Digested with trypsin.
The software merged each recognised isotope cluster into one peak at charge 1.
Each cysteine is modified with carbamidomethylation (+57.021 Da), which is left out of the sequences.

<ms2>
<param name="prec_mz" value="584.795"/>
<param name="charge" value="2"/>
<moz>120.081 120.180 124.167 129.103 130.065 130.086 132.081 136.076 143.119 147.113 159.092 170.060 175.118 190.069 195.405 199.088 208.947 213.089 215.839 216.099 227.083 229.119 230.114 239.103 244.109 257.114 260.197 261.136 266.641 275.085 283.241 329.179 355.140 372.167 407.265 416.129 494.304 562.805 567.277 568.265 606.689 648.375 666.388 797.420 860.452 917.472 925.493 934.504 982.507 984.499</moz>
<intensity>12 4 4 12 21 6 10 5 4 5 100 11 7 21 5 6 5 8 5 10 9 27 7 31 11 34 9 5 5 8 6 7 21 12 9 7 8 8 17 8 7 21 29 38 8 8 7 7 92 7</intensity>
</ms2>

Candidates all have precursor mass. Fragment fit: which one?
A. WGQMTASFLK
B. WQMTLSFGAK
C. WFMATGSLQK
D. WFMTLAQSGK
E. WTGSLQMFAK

Option A: WGQMTASFLK. Matched b and y fragment ions: 10 for A, 2 for B, 2 for C, 2 for D and 2 for E.

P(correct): 99%
Peak assignments: 159.092 = imm W | 982.507 = y9 | 797.420 = y7 | 666.388 = y6 | 648.375 = y6-H2O | 355.140 = b3-NH3 | 129.103 = y1-H2O | 372.167 = b3 | 120.081 = imm F | 244.109 = b2 | 407.265 = y3 | 260.197 = y2 | 494.304 = y4 | 925.493 = y8 | 130.086 = y1-NH3 | 147.113 = y1